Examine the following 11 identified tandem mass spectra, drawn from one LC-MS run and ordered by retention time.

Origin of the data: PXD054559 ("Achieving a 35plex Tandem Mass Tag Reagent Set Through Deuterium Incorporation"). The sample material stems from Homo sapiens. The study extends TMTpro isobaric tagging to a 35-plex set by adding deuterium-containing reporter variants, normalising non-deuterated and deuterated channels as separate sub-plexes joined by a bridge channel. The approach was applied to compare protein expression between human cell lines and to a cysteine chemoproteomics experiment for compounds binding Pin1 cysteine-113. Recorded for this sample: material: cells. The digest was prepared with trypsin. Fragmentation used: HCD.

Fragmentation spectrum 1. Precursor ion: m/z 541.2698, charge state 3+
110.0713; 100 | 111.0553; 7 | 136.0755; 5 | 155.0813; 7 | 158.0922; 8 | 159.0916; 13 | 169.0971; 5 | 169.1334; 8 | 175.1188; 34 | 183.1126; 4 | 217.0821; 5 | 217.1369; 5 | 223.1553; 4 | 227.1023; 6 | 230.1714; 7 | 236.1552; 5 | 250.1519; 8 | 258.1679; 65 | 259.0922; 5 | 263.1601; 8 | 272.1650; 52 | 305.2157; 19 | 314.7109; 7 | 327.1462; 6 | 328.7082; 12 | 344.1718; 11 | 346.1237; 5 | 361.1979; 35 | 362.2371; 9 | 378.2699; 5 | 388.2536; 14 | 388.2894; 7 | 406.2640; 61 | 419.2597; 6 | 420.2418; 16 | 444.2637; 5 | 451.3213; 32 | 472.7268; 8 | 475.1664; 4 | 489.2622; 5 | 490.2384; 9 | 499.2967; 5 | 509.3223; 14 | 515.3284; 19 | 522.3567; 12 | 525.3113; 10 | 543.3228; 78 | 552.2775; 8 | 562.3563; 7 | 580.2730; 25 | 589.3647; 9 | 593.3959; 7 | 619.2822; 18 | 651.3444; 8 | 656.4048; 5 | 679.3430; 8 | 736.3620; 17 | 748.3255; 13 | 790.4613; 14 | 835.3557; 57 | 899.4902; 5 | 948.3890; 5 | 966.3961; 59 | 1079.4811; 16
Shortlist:
1. [TMTpro]-THLMSEEEWR: 99%
Mods: a TMTpro tag on the N-terminus; Error: -0.9 ppm; Cleavages seen: 9 of 9; Organism: Homo sapiens
Ions assigned:
| m/z | ion |
|---|---|
| 110.0713 | imm(H) |
| 158.0922 | y1-NH3 |
| 159.0916 | imm(W) |
| 175.1188 | y1 |
| 217.0821 | int. SE |
| 259.0922 | int. EE |
| 263.1601 | b2-H2O++ |
| 272.1650 | b2++ |
| 305.2157 | cleaved tag |
| 328.7082 | b3++ |
| 344.1718 | y2-NH3 |
| 346.1237 | int. SEE |
| 361.1979 | y2 |
| 378.2699 | a1 |
| 406.2640 | b1 |
| 475.1664 | int. SEEE |
| 490.2384 | y3 |
| 515.3284 | a2 |
| 525.3113 | b2-H2O |
| 543.3228 | b2 |
| 619.2822 | y4 |
| 656.4048 | b3 |
| 748.3255 | y5 |
| 835.3557 | y6 |
| 948.3890 | y7-H2O |
| 966.3961 | y7 |
| 1079.4811 | y8 |

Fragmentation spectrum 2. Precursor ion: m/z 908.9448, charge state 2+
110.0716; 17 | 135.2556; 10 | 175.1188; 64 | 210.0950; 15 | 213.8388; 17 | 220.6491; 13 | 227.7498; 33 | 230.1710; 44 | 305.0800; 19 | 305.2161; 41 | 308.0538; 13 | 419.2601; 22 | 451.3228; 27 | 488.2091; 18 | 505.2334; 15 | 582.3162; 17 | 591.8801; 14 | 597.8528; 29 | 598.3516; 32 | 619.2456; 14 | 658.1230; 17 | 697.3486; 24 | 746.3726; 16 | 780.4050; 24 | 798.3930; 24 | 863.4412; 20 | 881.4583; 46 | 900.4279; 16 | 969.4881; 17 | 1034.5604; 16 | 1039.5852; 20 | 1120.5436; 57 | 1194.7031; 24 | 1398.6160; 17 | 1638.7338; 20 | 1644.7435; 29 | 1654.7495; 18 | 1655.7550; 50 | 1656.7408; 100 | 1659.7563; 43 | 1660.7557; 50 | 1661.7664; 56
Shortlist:
1. [TMTpro]-NYDTIC[Carbamidomethyl]QINSER: 99%
Mods: a TMTpro tag on the N-terminus and carbamidomethylation on C6; Error: +0.2 ppm; Cleavages seen: 7 of 11; Organism: Homo sapiens
Ions assigned:
| m/z | ion |
|---|---|
| 175.1188 | y1 |
| 305.2161 | cleaved tag |
| 419.2601 | b1 |
| 488.2091 | y4-NH3 |
| 505.2334 | y4 |
| 582.3162 | b2 |
| 697.3486 | b3 |
| 746.3726 | y6 |
| 798.3930 | b4 |
| 900.4279 | prec-NH3++ |
| 1120.5436 | y9 |
| 1398.6160 | y11 |

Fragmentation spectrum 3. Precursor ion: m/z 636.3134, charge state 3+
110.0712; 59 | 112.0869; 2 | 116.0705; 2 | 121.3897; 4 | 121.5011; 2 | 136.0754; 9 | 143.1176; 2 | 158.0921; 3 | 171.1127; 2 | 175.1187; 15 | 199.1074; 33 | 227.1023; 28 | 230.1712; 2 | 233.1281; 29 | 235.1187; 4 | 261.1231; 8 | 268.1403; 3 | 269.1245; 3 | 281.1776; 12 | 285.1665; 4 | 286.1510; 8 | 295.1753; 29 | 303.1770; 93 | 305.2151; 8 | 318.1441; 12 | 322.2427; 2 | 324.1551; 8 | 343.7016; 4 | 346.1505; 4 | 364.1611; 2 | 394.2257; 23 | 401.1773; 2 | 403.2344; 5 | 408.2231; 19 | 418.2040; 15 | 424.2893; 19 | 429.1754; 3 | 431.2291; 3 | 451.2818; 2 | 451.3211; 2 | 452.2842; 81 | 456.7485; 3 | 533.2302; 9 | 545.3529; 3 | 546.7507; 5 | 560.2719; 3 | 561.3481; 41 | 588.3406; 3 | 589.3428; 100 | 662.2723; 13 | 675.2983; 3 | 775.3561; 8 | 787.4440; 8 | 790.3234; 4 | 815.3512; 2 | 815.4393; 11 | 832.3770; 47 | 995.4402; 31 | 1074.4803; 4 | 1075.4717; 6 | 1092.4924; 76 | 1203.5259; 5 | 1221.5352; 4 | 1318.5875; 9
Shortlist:
1. [TMTpro]-FHPEPYGLEDDQR: 99%
Mods: a TMTpro tag on the N-terminus; Error: +0.1 ppm; Cleavages seen: 12 of 12; Organism: Homo sapiens
Ions assigned:
| m/z | ion |
|---|---|
| 110.0712 | imm(H) |
| 112.0869 | imm(R-NH3) |
| 136.0754 | imm(Y) |
| 143.1176 | int. GL-CO |
| 158.0921 | y1-NH3 |
| 171.1127 | int. GL |
| 175.1187 | y1 |
| 199.1074 | int. PE-CO |
| 227.1023 | int. PE |
| 233.1281 | int. PY-CO |
| 235.1187 | int. HP |
| 261.1231 | int. PY |
| 285.1665 | y2-H2O |
| 286.1510 | y2-NH3 |
| 295.1753 | b2++ |
| 303.1770 | y2 |
| 305.2151 | cleaved tag |
| 318.1441 | int. PYG |
| 324.1551 | int. PEP |
| 343.7016 | b3++ |
| 346.1505 | int. HPE-H2O |
| 364.1611 | int. HPE |
| 401.1773 | y3-NH3 |
| 408.2231 | b4++ |
| 418.2040 | y3 |
| 424.2893 | a1 |
| 431.2291 | int. PYGL |
| 452.2842 | b1 |
| 456.7485 | b5++ |
| 533.2302 | y4 |
| 546.7507 | y9++ |
| 560.2719 | int. PYGLE |
| 561.3481 | a2 |
| 589.3428 | b2 |
| 662.2723 | y5 |
| 675.2983 | int. PYGLED |
| 775.3561 | y6 |
| 787.4440 | a4 |
| 815.3512 | y7-NH3 |
| 815.4393 | b4 |
| 832.3770 | y7 |
| 995.4402 | y8 |
| 1074.4803 | y9-H2O |
| 1075.4717 | y9-NH3 |
| 1092.4924 | y9 |
| 1203.5259 | y10-H2O |
| 1221.5352 | y10 |
| 1318.5875 | y11 |

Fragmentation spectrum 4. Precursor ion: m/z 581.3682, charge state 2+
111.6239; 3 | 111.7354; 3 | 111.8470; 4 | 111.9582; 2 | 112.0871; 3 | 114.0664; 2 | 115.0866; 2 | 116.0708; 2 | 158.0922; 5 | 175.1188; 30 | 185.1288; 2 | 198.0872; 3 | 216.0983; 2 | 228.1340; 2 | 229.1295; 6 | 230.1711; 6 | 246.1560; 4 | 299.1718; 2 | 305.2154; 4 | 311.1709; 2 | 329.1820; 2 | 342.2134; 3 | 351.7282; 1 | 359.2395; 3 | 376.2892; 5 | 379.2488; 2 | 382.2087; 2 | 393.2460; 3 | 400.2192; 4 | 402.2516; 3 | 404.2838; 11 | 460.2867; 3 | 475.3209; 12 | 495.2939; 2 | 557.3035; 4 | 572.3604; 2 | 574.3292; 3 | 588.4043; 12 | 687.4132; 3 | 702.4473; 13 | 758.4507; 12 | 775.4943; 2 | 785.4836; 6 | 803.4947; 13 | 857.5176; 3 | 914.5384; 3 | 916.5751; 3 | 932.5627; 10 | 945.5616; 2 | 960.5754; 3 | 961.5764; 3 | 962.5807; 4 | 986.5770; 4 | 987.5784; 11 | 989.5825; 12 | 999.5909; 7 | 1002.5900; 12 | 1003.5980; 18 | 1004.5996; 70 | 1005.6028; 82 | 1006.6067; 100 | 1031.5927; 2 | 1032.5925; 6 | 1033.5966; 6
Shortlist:
1. [TMTpro]-VALNTLAR: 99%
Mods: a TMTpro tag on the N-terminus; Error: +1.4 ppm; Cleavages seen: 7 of 7; Organism: Homo sapiens
Ions assigned:
| m/z | ion |
|---|---|
| 112.0871 | imm(R-NH3) |
| 158.0922 | y1-NH3 |
| 175.1188 | y1 |
| 229.1295 | y2-NH3 |
| 246.1560 | y2 |
| 299.1718 | int. ALN |
| 305.2154 | cleaved tag |
| 311.1709 | int. LNT-H2O |
| 329.1820 | int. LNT |
| 342.2134 | y3-NH3 |
| 359.2395 | y3 |
| 376.2892 | a1 |
| 400.2192 | int. ALNT |
| 404.2838 | b1 |
| 460.2867 | y4 |
| 475.3209 | b2 |
| 557.3035 | y5-NH3 |
| 572.3604 | prec-H2O++ |
| 574.3292 | y5 |
| 588.4043 | b3 |
| 687.4132 | y6 |
| 702.4473 | b4 |
| 758.4507 | y7 |
| 775.4943 | a5 |
| 785.4836 | b5-H2O |
| 803.4947 | b5 |
| 916.5751 | b6 |

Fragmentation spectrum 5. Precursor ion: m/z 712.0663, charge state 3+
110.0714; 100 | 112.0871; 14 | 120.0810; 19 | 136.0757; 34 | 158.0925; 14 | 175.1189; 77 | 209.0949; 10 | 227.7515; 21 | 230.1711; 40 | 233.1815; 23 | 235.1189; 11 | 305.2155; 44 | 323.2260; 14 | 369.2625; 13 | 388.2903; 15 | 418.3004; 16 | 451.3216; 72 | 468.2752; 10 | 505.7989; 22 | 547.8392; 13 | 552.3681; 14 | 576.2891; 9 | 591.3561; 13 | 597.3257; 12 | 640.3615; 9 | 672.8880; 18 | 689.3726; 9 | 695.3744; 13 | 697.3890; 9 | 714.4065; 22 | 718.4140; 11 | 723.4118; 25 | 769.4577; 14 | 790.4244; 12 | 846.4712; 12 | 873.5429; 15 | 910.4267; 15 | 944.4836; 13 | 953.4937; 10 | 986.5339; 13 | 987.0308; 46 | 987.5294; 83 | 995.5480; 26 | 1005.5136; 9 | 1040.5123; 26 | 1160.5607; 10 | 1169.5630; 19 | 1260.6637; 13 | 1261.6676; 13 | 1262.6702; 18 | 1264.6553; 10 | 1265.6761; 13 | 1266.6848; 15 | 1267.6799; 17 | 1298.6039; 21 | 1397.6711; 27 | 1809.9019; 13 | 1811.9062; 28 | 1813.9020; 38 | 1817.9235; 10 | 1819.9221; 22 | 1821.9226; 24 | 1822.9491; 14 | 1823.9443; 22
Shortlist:
1. [TMTpro]-K[TMTpro]VEESYTILC[Carbamidomethyl]QR: 99%
Mods: a TMTpro tag on the N-terminus, a TMTpro tag on K1 and carbamidomethylation on C10; Error: +1.0 ppm; Cleavages seen: 9 of 11; Organism: Homo sapiens
Ions assigned:
| m/z | ion |
|---|---|
| 112.0871 | imm(R-NH3) |
| 136.0757 | imm(Y) |
| 158.0925 | y1-NH3 |
| 175.1189 | y1 |
| 305.2155 | cleaved tag |
| 369.2625 | b1++ |
| 547.8392 | b4++ |
| 576.2891 | y4 |
| 591.3561 | b5++ |
| 672.8880 | b6++ |
| 689.3726 | y5 |
| 714.4065 | b7-H2O++ |
| 723.4118 | b7++ |
| 790.4244 | y6 |
| 953.4937 | y7 |
| 1040.5123 | y8 |
| 1169.5630 | y9 |
| 1298.6039 | y10 |
| 1397.6711 | y11 |

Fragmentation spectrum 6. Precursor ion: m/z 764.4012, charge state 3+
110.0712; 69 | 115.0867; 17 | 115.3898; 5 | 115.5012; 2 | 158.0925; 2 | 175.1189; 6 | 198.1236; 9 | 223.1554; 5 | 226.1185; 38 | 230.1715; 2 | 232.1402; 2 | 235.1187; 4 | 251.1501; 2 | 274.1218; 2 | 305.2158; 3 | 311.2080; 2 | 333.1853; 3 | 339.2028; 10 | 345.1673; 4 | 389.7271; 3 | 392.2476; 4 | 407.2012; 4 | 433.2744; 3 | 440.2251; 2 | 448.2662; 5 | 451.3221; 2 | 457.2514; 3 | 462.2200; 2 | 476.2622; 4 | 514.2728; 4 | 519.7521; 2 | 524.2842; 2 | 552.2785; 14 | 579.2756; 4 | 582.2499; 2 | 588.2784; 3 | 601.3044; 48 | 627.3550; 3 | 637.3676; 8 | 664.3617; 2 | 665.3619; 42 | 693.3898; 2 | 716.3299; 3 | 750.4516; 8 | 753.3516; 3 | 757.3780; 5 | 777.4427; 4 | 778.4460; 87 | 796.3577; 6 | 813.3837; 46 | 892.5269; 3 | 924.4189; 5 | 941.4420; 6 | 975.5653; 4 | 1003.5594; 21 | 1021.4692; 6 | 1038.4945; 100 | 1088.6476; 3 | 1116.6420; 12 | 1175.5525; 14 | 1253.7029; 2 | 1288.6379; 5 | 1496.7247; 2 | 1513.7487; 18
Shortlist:
1. [TMTpro]-SC[Carbamidomethyl]LLPQLHPQPDSGPQGR: 99%
Mods: a TMTpro tag on the N-terminus and carbamidomethylation on C2; Error: +0.2 ppm; Cleavages seen: 15 of 17; Organism: Homo sapiens
Ions assigned:
| m/z | ion |
|---|---|
| 110.0712 | imm(H) |
| 158.0925 | y1-NH3 |
| 175.1189 | y1 |
| 198.1236 | int. PQ-CO |
| 223.1554 | int. LH-CO |
| 226.1185 | int. PQ |
| 232.1402 | y2 |
| 235.1187 | int. HP |
| 251.1501 | int. LH |
| 274.1218 | int. C[Carbamidomethyl]L |
| 305.2158 | cleaved tag |
| 339.2028 | int. LPQ |
| 392.2476 | b1 |
| 440.2251 | y4-NH3 |
| 457.2514 | y4 |
| 462.2200 | y9-H2O++ |
| 476.2622 | int. PQLH |
| 514.2728 | y5 |
| 519.7521 | y10++ |
| 524.2842 | a2 |
| 552.2785 | b2 |
| 579.2756 | y11-H2O++ |
| 582.2499 | int. PQPDSG |
| 588.2784 | y11++ |
| 601.3044 | y6 |
| 627.3550 | b8++ |
| 637.3676 | a3 |
| 665.3619 | b3 |
| 716.3299 | y7 |
| 750.4516 | a4 |
| 757.3780 | y14++ |
| 778.4460 | b4 |
| 796.3577 | y8-NH3 |
| 813.3837 | y8 |
| 924.4189 | y9-NH3 |
| 941.4420 | y9 |
| 975.5653 | a6 |
| 1003.5594 | b6 |
| 1021.4692 | y10-NH3 |
| 1038.4945 | y10 |
| 1088.6476 | a7 |
| 1116.6420 | b7 |
| 1175.5525 | y11 |
| 1253.7029 | b8 |
| 1288.6379 | y12 |
| 1496.7247 | y14-NH3 |
| 1513.7487 | y14 |

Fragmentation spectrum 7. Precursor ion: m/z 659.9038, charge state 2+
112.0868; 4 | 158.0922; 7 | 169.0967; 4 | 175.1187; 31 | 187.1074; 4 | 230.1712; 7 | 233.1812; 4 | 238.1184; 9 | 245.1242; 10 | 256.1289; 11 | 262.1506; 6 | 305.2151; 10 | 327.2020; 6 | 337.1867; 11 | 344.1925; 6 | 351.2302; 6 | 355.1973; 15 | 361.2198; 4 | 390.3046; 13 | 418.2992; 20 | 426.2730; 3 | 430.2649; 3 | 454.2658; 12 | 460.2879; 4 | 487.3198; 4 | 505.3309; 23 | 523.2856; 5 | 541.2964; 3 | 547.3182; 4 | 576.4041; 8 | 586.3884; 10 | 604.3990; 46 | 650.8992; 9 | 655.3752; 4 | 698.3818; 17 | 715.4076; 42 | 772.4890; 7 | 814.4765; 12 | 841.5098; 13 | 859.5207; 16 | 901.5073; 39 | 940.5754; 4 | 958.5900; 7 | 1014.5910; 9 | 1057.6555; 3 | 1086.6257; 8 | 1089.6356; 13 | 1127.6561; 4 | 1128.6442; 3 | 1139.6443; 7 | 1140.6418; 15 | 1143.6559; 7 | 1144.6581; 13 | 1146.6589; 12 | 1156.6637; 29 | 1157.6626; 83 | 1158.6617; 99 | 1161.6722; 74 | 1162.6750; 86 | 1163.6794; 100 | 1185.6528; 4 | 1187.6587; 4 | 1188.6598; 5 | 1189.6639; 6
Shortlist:
1. [TMTpro]-LSVPASVVSR: 99%
Mods: a TMTpro tag on the N-terminus; Error: -0.8 ppm; Cleavages seen: 8 of 9; Organism: Homo sapiens
Ions assigned:
| m/z | ion |
|---|---|
| 112.0868 | imm(R-NH3) |
| 158.0922 | y1-NH3 |
| 175.1187 | y1 |
| 238.1184 | int. PAS-H2O |
| 245.1242 | y2-NH3 |
| 256.1289 | int. PAS |
| 262.1506 | y2 |
| 305.2151 | cleaved tag |
| 344.1925 | y3-NH3 |
| 355.1973 | int. SVPA |
| 361.2198 | y3 |
| 390.3046 | a1 |
| 418.2992 | b1 |
| 454.2658 | int. PASVV |
| 460.2879 | y4 |
| 487.3198 | b2-H2O |
| 505.3309 | b2 |
| 541.2964 | int. PASVVS |
| 547.3182 | y5 |
| 576.4041 | a3 |
| 586.3884 | b3-H2O |
| 604.3990 | b3 |
| 650.8992 | prec-H2O++ |
| 698.3818 | y7-NH3 |
| 715.4076 | y7 |
| 772.4890 | b5 |
| 814.4765 | y8 |
| 841.5098 | b6-H2O |
| 859.5207 | b6 |
| 901.5073 | y9 |
| 940.5754 | b7-H2O |
| 958.5900 | b7 |
| 1057.6555 | b8 |

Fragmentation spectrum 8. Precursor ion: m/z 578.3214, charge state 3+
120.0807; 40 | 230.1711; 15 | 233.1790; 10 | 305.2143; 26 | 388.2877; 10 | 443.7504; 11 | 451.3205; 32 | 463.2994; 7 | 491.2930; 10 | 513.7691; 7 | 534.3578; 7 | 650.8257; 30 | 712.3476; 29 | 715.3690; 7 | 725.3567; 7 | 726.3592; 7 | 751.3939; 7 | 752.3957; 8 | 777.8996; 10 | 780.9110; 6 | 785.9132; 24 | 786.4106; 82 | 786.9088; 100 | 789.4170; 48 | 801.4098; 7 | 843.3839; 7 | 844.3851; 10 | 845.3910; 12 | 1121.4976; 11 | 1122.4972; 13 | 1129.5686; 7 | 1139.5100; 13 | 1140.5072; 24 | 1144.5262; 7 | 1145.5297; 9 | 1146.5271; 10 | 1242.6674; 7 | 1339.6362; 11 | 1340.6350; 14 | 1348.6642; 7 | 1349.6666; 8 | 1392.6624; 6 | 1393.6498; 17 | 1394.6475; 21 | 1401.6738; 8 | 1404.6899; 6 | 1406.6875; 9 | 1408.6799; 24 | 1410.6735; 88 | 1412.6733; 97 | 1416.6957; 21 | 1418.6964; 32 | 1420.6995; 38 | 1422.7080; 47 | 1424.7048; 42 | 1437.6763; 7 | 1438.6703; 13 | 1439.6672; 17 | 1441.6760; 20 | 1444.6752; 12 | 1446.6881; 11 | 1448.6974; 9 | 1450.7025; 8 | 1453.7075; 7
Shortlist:
1. [TMTpro]-WLNENYTGK[TMTpro]: 90%
Mods: a TMTpro tag on the N-terminus and a TMTpro tag on K9; Error: -1.0 ppm; Cleavages seen: 4 of 8; Organism: Homo sapiens
Ions assigned:
| m/z | ion |
|---|---|
| 305.2143 | cleaved tag |
| 443.7504 | y5++ |
| 451.3205 | y1 |
| 463.2994 | a1 |
| 491.2930 | b1 |
| 1129.5686 | y7 |
| 1242.6674 | y8 |

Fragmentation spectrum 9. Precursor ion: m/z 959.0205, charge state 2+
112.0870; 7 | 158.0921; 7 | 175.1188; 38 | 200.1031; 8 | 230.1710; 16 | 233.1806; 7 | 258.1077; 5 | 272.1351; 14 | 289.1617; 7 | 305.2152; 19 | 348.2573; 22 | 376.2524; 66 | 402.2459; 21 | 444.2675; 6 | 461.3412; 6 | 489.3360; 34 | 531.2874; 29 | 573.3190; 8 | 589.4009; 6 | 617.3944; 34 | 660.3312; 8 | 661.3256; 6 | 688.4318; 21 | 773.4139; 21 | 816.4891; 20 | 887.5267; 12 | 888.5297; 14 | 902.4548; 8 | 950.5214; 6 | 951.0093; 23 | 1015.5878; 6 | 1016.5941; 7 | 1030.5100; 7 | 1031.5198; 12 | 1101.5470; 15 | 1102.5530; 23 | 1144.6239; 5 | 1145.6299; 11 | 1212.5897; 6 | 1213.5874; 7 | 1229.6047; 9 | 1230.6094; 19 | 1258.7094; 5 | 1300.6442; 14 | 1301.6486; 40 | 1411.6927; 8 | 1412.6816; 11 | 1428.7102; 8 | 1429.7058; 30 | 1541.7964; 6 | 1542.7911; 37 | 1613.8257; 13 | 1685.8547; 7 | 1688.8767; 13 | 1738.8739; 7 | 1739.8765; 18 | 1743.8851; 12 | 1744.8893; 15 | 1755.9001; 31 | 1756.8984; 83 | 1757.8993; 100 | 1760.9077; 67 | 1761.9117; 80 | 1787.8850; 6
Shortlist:
1. [TMTpro]-ALQAQAQELEELNR: 99%
Mods: a TMTpro tag on the N-terminus; Error: -1.2 ppm; Cleavages seen: 13 of 13; Organism: Homo sapiens
Ions assigned:
| m/z | ion |
|---|---|
| 112.0870 | imm(R-NH3) |
| 158.0921 | y1-NH3 |
| 175.1188 | y1 |
| 272.1351 | y2-NH3 |
| 289.1617 | y2 |
| 305.2152 | cleaved tag |
| 348.2573 | a1 |
| 376.2524 | b1 |
| 402.2459 | y3 |
| 461.3412 | a2 |
| 489.3360 | b2 |
| 531.2874 | y4 |
| 589.4009 | a3 |
| 617.3944 | b3 |
| 660.3312 | y5 |
| 688.4318 | b4 |
| 773.4139 | y6 |
| 816.4891 | b5 |
| 887.5267 | b6 |
| 902.4548 | y7 |
| 1015.5878 | b7 |
| 1016.5941 | b7 isotope |
| 1030.5100 | y8 |
| 1101.5470 | y9 |
| 1144.6239 | b8 |
| 1212.5897 | y10-NH3 |
| 1213.5874 | y10-NH3 isotope |
| 1229.6047 | y10 |
| 1300.6442 | y11 |
| 1411.6927 | y12-NH3 |
| 1428.7102 | y12 |
| 1541.7964 | y13 |

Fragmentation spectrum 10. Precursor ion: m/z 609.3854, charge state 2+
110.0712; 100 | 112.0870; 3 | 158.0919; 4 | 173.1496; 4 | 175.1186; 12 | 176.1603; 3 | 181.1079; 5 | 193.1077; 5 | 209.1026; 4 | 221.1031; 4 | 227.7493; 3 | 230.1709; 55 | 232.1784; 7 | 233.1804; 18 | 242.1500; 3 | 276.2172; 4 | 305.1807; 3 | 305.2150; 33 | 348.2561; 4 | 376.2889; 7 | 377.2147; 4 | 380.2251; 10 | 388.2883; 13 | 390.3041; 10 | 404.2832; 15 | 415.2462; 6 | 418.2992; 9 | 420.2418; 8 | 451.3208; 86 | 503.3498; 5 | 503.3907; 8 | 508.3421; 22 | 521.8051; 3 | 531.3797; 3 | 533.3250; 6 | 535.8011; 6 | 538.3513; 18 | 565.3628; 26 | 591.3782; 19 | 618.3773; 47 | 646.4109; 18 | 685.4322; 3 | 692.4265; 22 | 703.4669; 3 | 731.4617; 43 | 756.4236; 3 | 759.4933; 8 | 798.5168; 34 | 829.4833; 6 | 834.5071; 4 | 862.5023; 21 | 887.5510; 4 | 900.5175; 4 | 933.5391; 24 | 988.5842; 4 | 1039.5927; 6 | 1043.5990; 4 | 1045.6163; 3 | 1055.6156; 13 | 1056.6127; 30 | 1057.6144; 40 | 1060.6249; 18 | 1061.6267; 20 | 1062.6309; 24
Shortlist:
1. [TMTpro]-DLLLQVGR: 90%
Mods: a TMTpro tag on the N-terminus; Error: +8.1 ppm; Cleavages seen: 6 of 7; Organism: Homo sapiens
Ions assigned:
| m/z | ion |
|---|---|
| 112.0870 | imm(R-NH3) |
| 158.0919 | y1-NH3 |
| 175.1186 | y1 |
| 305.2150 | cleaved tag |
| 420.2418 | b1 |
| 533.3250 | b2 |
| 646.4109 | b3 |
| 685.4322 | y6 |
| 759.4933 | b4 |
| 798.5168 | y7 |
| 887.5510 | b5 |

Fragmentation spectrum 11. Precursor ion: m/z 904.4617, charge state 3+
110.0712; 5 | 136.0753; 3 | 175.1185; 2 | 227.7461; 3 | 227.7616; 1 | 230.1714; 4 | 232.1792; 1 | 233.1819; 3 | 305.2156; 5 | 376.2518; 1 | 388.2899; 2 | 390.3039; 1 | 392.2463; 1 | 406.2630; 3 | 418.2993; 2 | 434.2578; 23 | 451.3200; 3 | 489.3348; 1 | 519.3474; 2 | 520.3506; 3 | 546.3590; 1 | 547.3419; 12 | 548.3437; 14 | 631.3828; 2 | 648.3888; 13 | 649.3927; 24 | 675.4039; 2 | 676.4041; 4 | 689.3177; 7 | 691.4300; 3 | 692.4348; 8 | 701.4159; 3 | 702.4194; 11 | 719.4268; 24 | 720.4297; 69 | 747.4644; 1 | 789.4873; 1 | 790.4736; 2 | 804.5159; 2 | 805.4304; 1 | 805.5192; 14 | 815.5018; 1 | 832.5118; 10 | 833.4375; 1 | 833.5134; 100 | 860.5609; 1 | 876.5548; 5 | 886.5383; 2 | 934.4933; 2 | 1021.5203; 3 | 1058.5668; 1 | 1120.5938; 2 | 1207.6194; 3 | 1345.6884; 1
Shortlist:
1. [TMTpro]-ALWENGTYQHSVSSLASVSSQR: 90%
Mods: a TMTpro tag on the N-terminus; Error: -0.1 ppm; Cleavages seen: 7 of 21; Organism: Homo sapiens
Ions assigned:
| m/z | ion |
|---|---|
| 110.0712 | imm(H) |
| 136.0753 | imm(Y) |
| 175.1185 | y1 |
| 305.2156 | cleaved tag |
| 376.2518 | b1 |
| 489.3348 | b2 |
| 934.4933 | y9 |
| 1021.5203 | y10 |
| 1058.5668 | b7-H2O |
| 1120.5938 | y11 |
| 1207.6194 | y12 |